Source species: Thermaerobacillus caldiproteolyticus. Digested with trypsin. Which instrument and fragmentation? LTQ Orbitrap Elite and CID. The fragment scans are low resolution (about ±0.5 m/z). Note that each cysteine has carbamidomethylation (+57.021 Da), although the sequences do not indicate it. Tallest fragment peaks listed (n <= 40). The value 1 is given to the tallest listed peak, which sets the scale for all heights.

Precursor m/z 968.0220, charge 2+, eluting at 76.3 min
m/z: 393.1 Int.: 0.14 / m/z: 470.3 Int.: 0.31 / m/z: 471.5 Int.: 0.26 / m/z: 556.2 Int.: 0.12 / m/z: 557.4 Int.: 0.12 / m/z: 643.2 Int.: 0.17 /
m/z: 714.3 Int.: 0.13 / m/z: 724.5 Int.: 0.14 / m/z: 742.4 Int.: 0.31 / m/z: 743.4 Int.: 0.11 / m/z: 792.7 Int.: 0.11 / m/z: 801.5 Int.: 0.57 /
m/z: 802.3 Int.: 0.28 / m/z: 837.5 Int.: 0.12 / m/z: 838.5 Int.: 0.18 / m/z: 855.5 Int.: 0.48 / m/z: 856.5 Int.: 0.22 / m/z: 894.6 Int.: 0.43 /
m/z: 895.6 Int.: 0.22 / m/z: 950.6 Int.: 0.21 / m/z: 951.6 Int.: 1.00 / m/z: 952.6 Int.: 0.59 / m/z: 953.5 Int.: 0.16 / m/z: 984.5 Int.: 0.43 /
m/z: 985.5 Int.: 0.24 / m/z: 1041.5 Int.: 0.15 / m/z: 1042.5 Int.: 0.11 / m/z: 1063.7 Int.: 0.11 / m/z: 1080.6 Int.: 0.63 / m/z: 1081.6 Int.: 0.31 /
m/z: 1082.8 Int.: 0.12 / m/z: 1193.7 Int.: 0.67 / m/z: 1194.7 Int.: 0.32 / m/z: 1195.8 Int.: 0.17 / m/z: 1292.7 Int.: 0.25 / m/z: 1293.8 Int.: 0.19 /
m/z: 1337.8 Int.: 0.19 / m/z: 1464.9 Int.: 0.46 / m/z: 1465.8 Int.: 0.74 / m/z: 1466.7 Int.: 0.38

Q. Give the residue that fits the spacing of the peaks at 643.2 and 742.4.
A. Gap: 99.2 | Match: valine (V) | Residue mass: 99.1

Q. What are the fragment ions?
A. 470.3 is y4 | 951.6 is y9 | 1080.6 is y10 +E | 1193.7 is y11 +I | 1292.7 is y12 +V | 1464.9 is y14 +GD | 801.5 is y15++ +H | 643.2 is b6 | 742.4 is b7 +V | 855.5 is b8 +I | 984.5 is b9 +E | 1041.5 is b10 +G | 1337.8 is b13 +PAQ | 1465.8 is b14 +Q | 837.5 is b8-H2O | 838.5 is b16++ or b8-NH3 | 894.6 is y8 or y17++ | 743.4 is b7 isotope | 856.5 is b8 isotope | 952.6 is y9 isotope | 985.5 is b9 isotope | 1042.5 is b10 isotope | 1081.6 is y10 isotope | 1194.7 is y11 isotope | 1293.8 is y12 isotope | 1466.7 is b14 isotope

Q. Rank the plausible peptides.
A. FSVHGDVIEGPAQQPLIK
Confidence: secure, 99%

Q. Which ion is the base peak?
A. Assignment for m/z 951.6: y9, i.e. the last 9 residues (GPAQQPLIK), charge 1+.

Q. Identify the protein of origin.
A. Glycine/D-amino acid oxidase-like deaminating enzyme/nitrite reductase/ring-hydroxylating ferredoxin subunit (HNR31_001152, A0A7V9Z5E8), residues 484 to 501.

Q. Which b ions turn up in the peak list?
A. b6, b7, b8, b9, b10, b13 and b14.